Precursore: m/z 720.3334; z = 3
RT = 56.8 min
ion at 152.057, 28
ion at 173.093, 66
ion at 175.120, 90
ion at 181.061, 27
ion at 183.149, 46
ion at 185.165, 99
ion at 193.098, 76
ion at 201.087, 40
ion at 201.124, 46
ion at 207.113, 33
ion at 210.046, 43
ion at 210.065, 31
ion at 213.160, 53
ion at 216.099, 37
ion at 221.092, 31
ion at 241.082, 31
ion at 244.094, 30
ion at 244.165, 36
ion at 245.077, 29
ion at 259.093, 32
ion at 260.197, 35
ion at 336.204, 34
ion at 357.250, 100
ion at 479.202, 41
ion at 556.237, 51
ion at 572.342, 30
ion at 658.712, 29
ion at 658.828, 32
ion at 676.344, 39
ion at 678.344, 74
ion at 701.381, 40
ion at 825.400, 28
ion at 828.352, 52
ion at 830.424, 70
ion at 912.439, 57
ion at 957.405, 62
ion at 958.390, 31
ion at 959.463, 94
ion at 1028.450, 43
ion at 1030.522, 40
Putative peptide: VVHM[Oxidation]ETDEATAEEETNPIK, probability 0.99
Modifications: oxidation on M4
Chemical formula: C89H143N23O37S
Precursor error: +2.2 ppm
Backbone bonds with an ion: 11 of 18
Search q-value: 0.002
Neutral mass: 2157.978 Da
Identified fragments:
ion at 152.057, 28 "?"
ion at 173.093, 66 "?"
ion at 175.120, 90 "?"
ion at 181.061, 27 "?"
ion at 183.149, 46 "?"
ion at 185.165, 99 "?"
ion at 193.098, 76 "?"
ion at 201.087, 40 "?"
ion at 201.124, 46 "?"
ion at 207.113, 33 "?"
ion at 210.046, 43 "?"
ion at 210.065, 31 "?"
ion at 213.160, 53 "?"
ion at 216.099, 37 "?"
ion at 221.092, 31 "?"
ion at 241.082, 31 "?"
ion at 244.094, 30 "?"
ion at 244.165, 36 "?"
ion at 245.077, 29 "?"
ion at 259.093, 32 "?"
ion at 260.197, 35 "y2"
ion at 336.204, 34 "b3"
ion at 357.250, 100 "y3"
ion at 479.202, 41 "b8++"
ion at 556.237, 51 "b10-H2O++"
ion at 572.342, 30 "y5"
ion at 658.712, 29 "?"
ion at 658.828, 32 "?"
ion at 676.344, 39 "?"
ion at 678.344, 74 "?"
ion at 701.381, 40 "y6"
ion at 825.400, 28 "?"
ion at 828.352, 52 "b7"
ion at 830.424, 70 "y7"
ion at 912.439, 57 "?"
ion at 957.405, 62 "b8"
ion at 958.390, 31 "?"
ion at 959.463, 94 "y8"
ion at 1028.450, 43 "b9"
ion at 1030.522, 40 "y9"

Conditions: The study covers Caenorhabditis elegans and Homo sapiens. The sample was digested using trypsin. The mass spectrometer used was Q Exactive HF, with HCD as the fragmentation method.